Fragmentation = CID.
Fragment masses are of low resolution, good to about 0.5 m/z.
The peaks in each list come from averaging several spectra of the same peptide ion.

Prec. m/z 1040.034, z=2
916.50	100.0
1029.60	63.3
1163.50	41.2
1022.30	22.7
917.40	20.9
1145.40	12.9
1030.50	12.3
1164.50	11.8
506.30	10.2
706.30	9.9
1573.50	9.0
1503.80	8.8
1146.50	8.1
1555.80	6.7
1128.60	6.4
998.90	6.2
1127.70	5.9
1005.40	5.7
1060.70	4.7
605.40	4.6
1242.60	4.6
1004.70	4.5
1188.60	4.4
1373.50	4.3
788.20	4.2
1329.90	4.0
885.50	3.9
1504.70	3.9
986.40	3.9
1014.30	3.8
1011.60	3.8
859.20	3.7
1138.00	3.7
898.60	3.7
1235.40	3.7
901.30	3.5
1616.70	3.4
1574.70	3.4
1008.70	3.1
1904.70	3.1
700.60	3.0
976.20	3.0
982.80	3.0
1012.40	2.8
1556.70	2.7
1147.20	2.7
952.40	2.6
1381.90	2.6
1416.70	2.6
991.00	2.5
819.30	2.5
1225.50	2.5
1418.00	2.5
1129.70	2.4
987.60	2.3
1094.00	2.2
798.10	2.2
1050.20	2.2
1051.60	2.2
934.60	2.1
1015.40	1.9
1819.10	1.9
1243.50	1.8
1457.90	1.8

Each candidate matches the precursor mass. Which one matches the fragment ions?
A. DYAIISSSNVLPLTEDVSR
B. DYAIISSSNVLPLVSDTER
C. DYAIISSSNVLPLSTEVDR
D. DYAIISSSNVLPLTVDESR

D
The number of matched b and y ions is 17 for A, 16 for B, 16 for C and 19 for D.

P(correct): 0.99
Annotated peaks:
  916.50 y8
  1029.60 y9
  1163.50 b11
  917.40 y8 13C
  1145.40 b11-H2O
  1030.50 y9 13C
  1164.50 b11 13C
  506.30 y4
  706.30 y6
  1503.80 y14
  1555.80 b15-H2O
  1128.60 y10
  605.40 y5
  1504.70 y14 13C
  1011.60 y9-H2O
  1616.70 y15
  1012.40 y9-H2O 13C
  1416.70 y13
  1129.70 y10 13C
  1457.90 b14-NH3